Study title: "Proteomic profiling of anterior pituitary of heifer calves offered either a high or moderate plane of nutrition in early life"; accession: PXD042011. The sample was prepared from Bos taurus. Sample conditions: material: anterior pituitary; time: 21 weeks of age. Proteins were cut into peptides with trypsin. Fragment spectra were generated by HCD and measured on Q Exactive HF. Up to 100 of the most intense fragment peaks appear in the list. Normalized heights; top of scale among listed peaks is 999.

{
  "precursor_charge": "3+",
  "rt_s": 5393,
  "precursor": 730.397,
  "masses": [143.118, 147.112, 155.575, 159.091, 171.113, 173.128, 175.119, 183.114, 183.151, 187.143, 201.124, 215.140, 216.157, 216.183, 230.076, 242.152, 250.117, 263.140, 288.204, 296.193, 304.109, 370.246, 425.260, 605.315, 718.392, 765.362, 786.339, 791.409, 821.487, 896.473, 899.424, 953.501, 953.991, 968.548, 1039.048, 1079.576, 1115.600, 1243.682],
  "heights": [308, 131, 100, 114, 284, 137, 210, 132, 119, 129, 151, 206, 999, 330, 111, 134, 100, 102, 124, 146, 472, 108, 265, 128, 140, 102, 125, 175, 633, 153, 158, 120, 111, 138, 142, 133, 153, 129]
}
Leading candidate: LGLGGPIGSGHQFFPWIHIR
Confidence: 99%
Chemical formula: C105H153N29O23 | Cleavages seen: 11 of 19 | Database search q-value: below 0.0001 | Precursor neutral mass: 2188.169 Da
What each peak is:
mz,ion
175.119,y1
288.204,y2
425.260,y3
821.487,y6
968.548,y7
1115.600,y8
1243.682,y9
791.409,y13(2+)
896.473,y15(2+)
953.501,y17(2+)
171.113,b2
143.118,a2
159.091,imm. W